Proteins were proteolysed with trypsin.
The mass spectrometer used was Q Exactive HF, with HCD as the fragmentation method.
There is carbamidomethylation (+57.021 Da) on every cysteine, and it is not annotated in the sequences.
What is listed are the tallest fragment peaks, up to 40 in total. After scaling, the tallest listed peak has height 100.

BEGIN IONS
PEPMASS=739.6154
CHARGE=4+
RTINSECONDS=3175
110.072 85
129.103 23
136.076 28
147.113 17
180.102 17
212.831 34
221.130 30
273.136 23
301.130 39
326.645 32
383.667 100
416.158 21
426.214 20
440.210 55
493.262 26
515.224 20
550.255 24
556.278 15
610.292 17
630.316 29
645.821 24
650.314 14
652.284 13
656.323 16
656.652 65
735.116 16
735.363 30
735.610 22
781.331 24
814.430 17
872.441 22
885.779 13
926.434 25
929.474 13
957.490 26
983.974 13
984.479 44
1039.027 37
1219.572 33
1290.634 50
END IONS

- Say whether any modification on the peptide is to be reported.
  Modifications to report: none.

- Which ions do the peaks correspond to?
  - b6++, 383.67
- imm(H), 110.07
- b7++, 440.21
- y12, 1290.63
- b2, 301.13
- y19++, 1039.03
- b5++, 326.65
- prec-NH3++++, 735.36
- y6, 630.32
- imm(Y), 136.08
- y18++, 957.49
- y5, 493.26
- b9++, 550.26
- y12++, 645.82
- a2, 273.14
- y1-H2O, 129.10
- prec-NH3++++ iso1, 735.61
- y16++, 872.44
- b3, 416.16
- b4, 515.22
- y1, 147.11
- prec-H2O++++, 735.12
- b11++, 650.31
- y9, 929.47
- y24+++, 885.78
- b5, 652.28

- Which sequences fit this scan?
  HYDVHNLYGLSHTKPTYDALHSTTGK [very high, 99%]